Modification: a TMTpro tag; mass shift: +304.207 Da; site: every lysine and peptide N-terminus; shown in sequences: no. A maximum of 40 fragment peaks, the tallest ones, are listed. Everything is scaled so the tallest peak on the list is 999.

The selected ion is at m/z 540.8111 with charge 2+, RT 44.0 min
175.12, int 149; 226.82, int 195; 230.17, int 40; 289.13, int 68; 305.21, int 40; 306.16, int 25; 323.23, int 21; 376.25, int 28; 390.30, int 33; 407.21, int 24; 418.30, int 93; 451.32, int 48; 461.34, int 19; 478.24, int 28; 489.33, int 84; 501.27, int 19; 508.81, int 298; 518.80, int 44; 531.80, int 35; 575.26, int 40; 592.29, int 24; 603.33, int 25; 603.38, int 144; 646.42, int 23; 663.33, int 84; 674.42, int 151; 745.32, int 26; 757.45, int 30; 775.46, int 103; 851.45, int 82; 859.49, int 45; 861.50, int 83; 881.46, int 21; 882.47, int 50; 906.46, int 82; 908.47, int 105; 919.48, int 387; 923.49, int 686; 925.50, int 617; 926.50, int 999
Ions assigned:
m/z 175.12: y1 +R
m/z 306.16: y2 +M
m/z 407.21: y3 +T
m/z 478.24: y4 +A
m/z 592.29: y5 +N
m/z 663.33: y6 +A
m/z 418.30: b1 +L
m/z 489.33: b2 +A
m/z 603.38: b3 +N
m/z 674.42: b4 +A
m/z 775.46: b5 +T
m/z 289.13: y2-NH3
m/z 575.26: y5-NH3
m/z 757.45: b5-H2O
m/z 390.30: a1
m/z 461.34: a2
m/z 646.42: a4
m/z 531.80: parent-H2O²⁺
m/z 305.21: tag ion
Suggested sequence: LANATMR [firm, 99%]
Modified residues: only the fixed ones
Elemental formula: C39[13C]7H82N12[15N]2O13S
Monoisotopic mass: 1079.6082 Da
Error: -0.5 ppm
Explained intensity: 23%
Bonds covered: 6 of 6
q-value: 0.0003

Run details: The proteins underwent trypsin digestion. Instrument = Orbitrap Fusion Lumos.